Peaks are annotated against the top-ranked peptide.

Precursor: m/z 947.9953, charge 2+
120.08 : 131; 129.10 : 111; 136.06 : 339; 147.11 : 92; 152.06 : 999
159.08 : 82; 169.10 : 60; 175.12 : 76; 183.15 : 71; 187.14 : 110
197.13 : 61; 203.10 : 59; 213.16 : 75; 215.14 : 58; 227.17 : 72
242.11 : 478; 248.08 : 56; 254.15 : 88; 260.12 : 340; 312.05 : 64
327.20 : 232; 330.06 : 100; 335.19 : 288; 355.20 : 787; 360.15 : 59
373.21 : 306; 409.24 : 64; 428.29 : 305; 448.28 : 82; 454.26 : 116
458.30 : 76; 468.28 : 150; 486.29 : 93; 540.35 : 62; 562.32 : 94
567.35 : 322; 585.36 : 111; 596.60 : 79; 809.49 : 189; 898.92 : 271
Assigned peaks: 147.11: y1+; 335.19: y3+; 448.28: y4+; 562.32: y5+; 159.08: b2+; 260.12: b3+; 373.21: b4+; 486.29: b5+; 585.36: b6+; 129.10: y1-H2O+; 242.11: b3-H2O+; 355.20: b4-H2O+; 468.28: b5-H2O+; 567.35: b6-H2O+; 458.30: a5+; 213.16: internal IV; 227.17: internal II
Best hit: TGTIIVIDM(ox)LMENISTK (0.55); or TGTIIVIDMLM(ox)ENISTK (0.45)
Protein: Tyrosine-protein phosphatase non-receptor type 6 (PTPN6, P29350); Organism: Homo sapiens; Precursor neutral mass: 1893.976 Da

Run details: Sample organism: Homo sapiens. Sample details: material: cancer cell line. Enzyme: trypsin. The mass spectrometer was Q Exactive Plus.